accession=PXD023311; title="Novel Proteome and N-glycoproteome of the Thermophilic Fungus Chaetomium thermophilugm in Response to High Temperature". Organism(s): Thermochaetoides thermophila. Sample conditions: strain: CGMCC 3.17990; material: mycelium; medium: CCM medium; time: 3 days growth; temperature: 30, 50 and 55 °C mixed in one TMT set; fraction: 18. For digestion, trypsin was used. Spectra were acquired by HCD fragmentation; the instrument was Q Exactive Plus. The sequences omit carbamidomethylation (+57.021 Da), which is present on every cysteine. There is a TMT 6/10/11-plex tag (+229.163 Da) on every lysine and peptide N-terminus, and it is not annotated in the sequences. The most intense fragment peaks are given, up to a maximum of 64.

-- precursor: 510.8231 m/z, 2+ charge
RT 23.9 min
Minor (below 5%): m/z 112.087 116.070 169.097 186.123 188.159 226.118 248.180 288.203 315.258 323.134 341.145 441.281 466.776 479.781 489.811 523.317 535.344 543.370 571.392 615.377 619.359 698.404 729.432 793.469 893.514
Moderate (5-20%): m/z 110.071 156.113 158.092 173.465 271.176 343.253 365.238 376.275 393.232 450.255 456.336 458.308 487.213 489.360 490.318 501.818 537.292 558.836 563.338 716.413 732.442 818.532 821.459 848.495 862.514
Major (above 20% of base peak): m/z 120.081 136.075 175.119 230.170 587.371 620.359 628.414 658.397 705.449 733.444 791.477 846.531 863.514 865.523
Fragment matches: y1+ +R at 175.119, y2+ +I at 288.203, y4+ +GL at 458.308, y5+ +L at 571.392, y6+ +G at 628.414, b1+ +Y at 393.232, b2+ +G at 450.255, b3+ +L at 563.338, b4+ +G at 620.359, b5+ +L at 733.444, b6+ +I at 846.531, y1-NH3+ at 158.092, y2-NH3+ at 271.176, y4-NH3+ at 441.281, a1+ at 365.238, a3+ at 535.344, a5+ at 705.449, a6+ at 818.532, prec-H2O++ at 501.818, imm(R-NH3) at 112.087, imm(Y) at 136.075, cleaved tag at 230.170
Peptide call: YGLGLIR
Assignment confidence: high
Mods: only the fixed ones
Chemical formula: C45[13C]4H82N11[15N]O11
Precursor error: -1.4 ppm
Matched intensity: 51%
Backbone bonds with an ion: 6 of 6
Protein: Uncharacterized protein (CTHT_0020530, G0S3C6)
Residues: 381-387
Neutral mass: 1019.632 Da